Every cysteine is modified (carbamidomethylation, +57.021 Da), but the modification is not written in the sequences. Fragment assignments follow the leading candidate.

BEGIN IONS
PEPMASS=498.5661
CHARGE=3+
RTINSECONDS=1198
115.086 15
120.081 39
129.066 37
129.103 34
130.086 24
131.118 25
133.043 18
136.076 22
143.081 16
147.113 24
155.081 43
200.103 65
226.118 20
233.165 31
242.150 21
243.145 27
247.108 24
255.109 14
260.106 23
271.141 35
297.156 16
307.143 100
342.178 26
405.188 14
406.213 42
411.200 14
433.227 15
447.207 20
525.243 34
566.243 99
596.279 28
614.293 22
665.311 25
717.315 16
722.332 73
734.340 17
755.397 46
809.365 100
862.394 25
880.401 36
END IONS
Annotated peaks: 115.086 (AA-CO internal) | 129.066 (b2) | 129.103 (y1-H2O) | 130.086 (y1-NH3) | 133.043 (imm C(cam)) | 143.081 (AA internal) | 147.113 (y1) | 200.103 (b3) | 243.145 (a4) | 260.106 (VC internal) | 271.141 (b4) | 307.143 (y2) | 342.178 (b5) | 405.188 (y7++) | 406.213 (y3) | 525.243 (b8-H2O) | 566.243 (y4) | 596.279 (b9-H2O) | 614.293 (b9) | 665.311 (y5) | 722.332 (y6) | 809.365 (y7) | 862.394 (y8-H2O) | 880.401 (y8)
Suggested sequence: AGAAAGGSAASGVCVCK
Match confidence: 99%
Monoisotopic mass: 1492.6762 Da | Precursor error: +0.1 ppm | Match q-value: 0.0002 | Neutral mass: 1492.676 Da

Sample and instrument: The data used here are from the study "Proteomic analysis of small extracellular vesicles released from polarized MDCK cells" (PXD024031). Sampled organism(s): Canis lupus familiaris. Sample conditions: strain: MDCK; material: small extracellular vesicles (100,000 g pellet) from conditioned medium; medium: culture medium without fetal bovine serum. Digestion enzyme: trypsin. Data acquired on Q Exactive.